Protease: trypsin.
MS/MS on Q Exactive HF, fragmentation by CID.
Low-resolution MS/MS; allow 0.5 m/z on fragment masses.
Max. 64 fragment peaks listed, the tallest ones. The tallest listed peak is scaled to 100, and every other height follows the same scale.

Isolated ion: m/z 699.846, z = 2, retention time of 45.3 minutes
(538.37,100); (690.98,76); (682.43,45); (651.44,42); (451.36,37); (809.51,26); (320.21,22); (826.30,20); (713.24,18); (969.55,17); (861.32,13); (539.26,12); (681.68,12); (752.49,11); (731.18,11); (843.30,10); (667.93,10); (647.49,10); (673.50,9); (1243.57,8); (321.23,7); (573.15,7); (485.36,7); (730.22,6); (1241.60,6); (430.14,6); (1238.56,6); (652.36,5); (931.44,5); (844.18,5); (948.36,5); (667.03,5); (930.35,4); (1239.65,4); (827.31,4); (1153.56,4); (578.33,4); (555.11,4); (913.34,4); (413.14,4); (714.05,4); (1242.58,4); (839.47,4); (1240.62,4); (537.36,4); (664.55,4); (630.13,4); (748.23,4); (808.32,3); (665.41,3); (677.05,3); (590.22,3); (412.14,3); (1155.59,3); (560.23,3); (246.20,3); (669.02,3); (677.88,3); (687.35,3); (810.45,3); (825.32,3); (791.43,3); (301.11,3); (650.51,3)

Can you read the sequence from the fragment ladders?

Precursor record: m/z 699.846 | charge 2+ | neutral mass 1397.677 Da.

Starting from water plus a proton (19.018), the y series reads from the C-terminus:
y1 451.36: +432.34 = K(+304.21)
y2 538.37: +87.01 = S
y3 651.44: +113.07 = L/I
y4 752.49: +101.05 = T
y5 809.51: +57.02 = G
y6 969.55: +160.04 = C(+57.02)
y 1155.59: +186.04 = a gap, perhaps W, or A + D, or E + G, or S + V
Spacing between the final y ion and MH+: 243.09 = a gap, perhaps D + Q, or E + N, or G + W, or R + S

Reading from the N-terminal end, the b series starts at a proton (1.007):
b 301.11: +300.10 = a gap, perhaps H + Y, or N + W
b 430.14: +129.03 = E
b 590.22: +160.08 = C(+57.02)
b 748.23: +158.01 = a gap, perhaps A + S, or G + T
b 861.32: +113.09 = L/I
b 948.36: +87.04 = S
Difference between MH+ less water and the last b ion: 432.31 = K(+304.21)

b 301.11 plus y 1155.59 differs from the neutral mass plus two protons by 57.01 = G

From these steps alone: (243.09 Da)GEC[Carbamidomethyl]GTLSK[TMTpro]. Mass does not tell L from I, so L stands for either.

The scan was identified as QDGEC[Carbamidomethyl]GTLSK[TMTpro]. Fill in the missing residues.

243.09: QD, 243.086 by calculation
Total: 1397.678 Da calculated, 1397.677 Da from the precursor.

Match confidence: 0.99
Peak assignments: 301.11 b3, 412.14 b4-H2O, 413.14 b4-NH3, 430.14 b4, 451.36 y1, 485.36 y6(2+), 538.37 y2, 539.26 y2 13C, 573.15 b5-NH3, 578.33 y8(2+), 590.22 b5, 630.13 b6-NH3, 651.44 y3, 652.36 y3 13C, 690.98 p-H2O(2+), 730.22 b7-H2O, 731.18 b7-NH3, 748.23 b7, 752.49 y4, 791.43 y5-H2O, 809.51 y5, 810.45 y5 13C, 843.30 b8-H2O, 844.18 b8-H2O 13C, 861.32 b8, 930.35 b9-H2O, 931.44 b9-NH3, 948.36 b9, 969.55 y6, 1155.59 y8